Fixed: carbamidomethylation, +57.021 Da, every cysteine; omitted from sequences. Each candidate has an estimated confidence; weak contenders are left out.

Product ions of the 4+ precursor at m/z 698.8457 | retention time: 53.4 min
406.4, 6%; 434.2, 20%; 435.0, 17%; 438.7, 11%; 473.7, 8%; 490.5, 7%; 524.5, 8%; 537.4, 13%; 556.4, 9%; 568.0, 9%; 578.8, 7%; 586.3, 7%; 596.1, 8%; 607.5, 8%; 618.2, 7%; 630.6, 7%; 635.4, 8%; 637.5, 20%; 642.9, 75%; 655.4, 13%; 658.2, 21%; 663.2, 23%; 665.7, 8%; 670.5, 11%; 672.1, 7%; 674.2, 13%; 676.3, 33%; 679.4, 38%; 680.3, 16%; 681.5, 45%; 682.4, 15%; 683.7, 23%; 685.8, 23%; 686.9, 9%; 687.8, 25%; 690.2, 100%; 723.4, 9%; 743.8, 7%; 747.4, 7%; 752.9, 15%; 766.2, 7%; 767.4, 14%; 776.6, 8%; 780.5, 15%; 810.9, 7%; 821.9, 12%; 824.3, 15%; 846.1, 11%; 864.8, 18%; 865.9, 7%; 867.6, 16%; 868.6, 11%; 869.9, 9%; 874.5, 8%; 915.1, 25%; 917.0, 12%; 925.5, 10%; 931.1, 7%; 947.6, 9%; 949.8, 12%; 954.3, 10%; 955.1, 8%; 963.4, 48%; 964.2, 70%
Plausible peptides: {"KPVLVGGDTPTSDGYM[Oxidation]LFHDVDVWK": "90%"}
Formula: C127H190N30O39S; Share of listed intensity explained: 23%; Residues whose order the peaks leave open: K1-V5, G6-D8, T11-L17, F18-K25
Ion assignments:
406.4, 6% ?; 434.2, 20% b9²⁺; 435.0, 17% ?; 438.7, 11% ?; 473.7, 8% ?; 490.5, 7% ?; 524.5, 8% ?; 537.4, 13% b5; 556.4, 9% ?; 568.0, 9% ?; 578.8, 7% ?; 586.3, 7% ?; 596.1, 8% ?; 607.5, 8% ?; 618.2, 7% ?; 630.6, 7% ?; 635.4, 8% ?; 637.5, 20% ?; 642.9, 75% y16³⁺; 655.4, 13% ?; 658.2, 21% ?; 663.2, 23% ?; 665.7, 8% ?; 670.5, 11% ?; 672.1, 7% ?; 674.2, 13% ?; 676.3, 33% y17³⁺; 679.4, 38% ?; 680.3, 16% ?; 681.5, 45% ?; 682.4, 15% ?; 683.7, 23% ?; 685.8, 23% ?; 686.9, 9% ?; 687.8, 25% ?; 690.2, 100% ?; 723.4, 9% ?; 743.8, 7% ?; 747.4, 7% ?; 752.9, 15% ?; 766.2, 7% ?; 767.4, 14% ?; 776.6, 8% ?; 780.5, 15% ?; 810.9, 7% ?; 821.9, 12% ?; 824.3, 15% ?; 846.1, 11% ?; 864.8, 18% ?; 865.9, 7% ?; 867.6, 16% b9; 868.6, 11% b9 iso1; 869.9, 9% ?; 874.5, 8% b17²⁺; 915.1, 25% y15²⁺; 917.0, 12% ?; 925.5, 10% ?; 931.1, 7% ?; 947.6, 9% ?; 949.8, 12% ?; 954.3, 10% ?; 955.1, 8% ?; 963.4, 48% y16²⁺; 964.2, 70% ?

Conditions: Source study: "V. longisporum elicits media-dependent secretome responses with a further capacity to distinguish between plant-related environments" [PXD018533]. The sample under study is from Verticillium longisporum. Sample conditions: strain: Vl43; material: culture supernatant (exoproteome); medium: simulated xylem medium; time: 4 days in test medium after 4 days pre-culture. Protein cleavage by trypsin. Which instrument and fragmentation? LTQ Orbitrap Velos and CID. Fragments were measured at unit resolution, so match them within 0.5 m/z.